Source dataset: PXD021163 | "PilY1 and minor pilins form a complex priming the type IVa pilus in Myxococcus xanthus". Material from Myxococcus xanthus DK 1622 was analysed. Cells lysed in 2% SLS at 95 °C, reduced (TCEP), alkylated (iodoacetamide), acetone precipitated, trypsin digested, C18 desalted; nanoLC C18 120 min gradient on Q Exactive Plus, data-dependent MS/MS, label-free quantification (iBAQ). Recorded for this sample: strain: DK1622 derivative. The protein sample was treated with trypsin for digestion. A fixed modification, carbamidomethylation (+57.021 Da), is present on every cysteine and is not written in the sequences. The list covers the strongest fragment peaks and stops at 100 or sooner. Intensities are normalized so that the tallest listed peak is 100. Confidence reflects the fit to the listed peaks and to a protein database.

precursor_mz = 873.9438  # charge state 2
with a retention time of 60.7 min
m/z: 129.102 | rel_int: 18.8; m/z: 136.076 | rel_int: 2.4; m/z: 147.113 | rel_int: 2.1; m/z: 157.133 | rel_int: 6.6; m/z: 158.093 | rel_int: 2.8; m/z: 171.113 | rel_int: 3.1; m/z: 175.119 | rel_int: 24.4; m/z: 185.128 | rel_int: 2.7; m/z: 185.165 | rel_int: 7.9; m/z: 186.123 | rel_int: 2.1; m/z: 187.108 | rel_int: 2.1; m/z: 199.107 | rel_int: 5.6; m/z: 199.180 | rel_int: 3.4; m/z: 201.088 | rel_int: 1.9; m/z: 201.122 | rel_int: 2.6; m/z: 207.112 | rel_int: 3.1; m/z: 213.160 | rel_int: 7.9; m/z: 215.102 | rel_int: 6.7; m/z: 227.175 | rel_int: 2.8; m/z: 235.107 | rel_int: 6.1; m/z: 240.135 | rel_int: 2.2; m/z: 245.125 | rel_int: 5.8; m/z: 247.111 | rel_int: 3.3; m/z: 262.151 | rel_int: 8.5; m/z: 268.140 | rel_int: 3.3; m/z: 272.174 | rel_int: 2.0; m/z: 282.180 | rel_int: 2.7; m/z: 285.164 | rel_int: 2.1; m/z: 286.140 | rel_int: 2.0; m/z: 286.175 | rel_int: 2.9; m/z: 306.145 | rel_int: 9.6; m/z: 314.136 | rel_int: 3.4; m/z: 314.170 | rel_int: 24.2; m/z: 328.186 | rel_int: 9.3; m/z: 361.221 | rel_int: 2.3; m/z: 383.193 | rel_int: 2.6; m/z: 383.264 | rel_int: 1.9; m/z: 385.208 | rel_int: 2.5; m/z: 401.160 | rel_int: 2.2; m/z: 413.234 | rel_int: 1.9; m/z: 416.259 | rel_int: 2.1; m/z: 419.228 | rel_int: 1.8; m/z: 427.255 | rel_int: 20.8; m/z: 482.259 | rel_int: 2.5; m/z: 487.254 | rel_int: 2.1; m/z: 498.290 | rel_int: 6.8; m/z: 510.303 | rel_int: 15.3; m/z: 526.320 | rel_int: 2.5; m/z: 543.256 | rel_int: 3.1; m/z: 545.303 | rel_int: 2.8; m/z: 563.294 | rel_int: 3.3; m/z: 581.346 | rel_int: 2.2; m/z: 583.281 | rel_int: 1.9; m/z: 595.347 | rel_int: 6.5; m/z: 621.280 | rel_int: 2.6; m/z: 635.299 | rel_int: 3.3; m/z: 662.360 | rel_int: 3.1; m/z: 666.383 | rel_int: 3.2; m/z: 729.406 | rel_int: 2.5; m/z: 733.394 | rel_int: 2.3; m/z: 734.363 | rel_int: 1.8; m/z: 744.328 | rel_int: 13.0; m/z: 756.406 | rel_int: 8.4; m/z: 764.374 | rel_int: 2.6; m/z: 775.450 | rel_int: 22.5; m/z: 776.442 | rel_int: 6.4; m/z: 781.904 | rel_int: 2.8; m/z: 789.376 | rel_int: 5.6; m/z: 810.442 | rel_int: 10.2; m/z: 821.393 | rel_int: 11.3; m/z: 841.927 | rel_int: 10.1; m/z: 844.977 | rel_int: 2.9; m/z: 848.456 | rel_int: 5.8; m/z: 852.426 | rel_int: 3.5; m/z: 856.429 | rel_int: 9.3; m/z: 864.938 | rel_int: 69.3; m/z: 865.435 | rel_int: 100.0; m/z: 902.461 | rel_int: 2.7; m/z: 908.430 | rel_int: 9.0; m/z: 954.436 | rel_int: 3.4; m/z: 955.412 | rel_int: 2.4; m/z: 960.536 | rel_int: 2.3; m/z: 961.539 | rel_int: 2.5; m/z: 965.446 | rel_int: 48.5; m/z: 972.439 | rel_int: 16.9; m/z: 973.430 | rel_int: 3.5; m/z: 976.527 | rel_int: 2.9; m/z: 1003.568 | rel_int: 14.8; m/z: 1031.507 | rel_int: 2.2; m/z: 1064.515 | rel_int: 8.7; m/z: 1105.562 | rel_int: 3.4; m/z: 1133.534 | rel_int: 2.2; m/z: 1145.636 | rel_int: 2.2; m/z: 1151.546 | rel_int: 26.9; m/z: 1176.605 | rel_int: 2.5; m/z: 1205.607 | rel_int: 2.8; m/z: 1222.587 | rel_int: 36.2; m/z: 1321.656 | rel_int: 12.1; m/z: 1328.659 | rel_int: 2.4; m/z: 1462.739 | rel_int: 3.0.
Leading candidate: QREQSDLDLVMAVSR (0.99)
PTMs: none; Formula: C71H123N23O26S; Precursor error: +0.0 ppm; Intensity explained: 40%; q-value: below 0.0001; Source protein: Polyribonucleotide nucleotidyltransferase (pnp, Q1DAM1); Residues: 165-179; Protein's organism: Myxococcus xanthus; Stretches of unproven order: Q1-R2, E3-Q4, S5-D6, L7-D8, M11-A12
Peak labels: 175.119 = y_1, 262.151 = y_2, 361.221 = y_3, 563.294 = y_5, 662.360 = y_6, 775.450 = y_7, 1003.568 = y_9, 1205.607 = y_11, 1462.739 = y_13, 285.164 = b_2, 744.328 = b_6, 972.439 = b_8, 543.256 = b_9(2+), 158.093 = y_1-NH3, 245.125 = y_2-NH3, 268.140 = b_2-NH3, 954.436 = b_8-H2O, 955.412 = b_8-NH3, 734.363 = b_13-H2O(2+), 864.938 = precursor-H2O(2+), 865.435 = precursor-NH3(2+), 328.186 = internal-DLV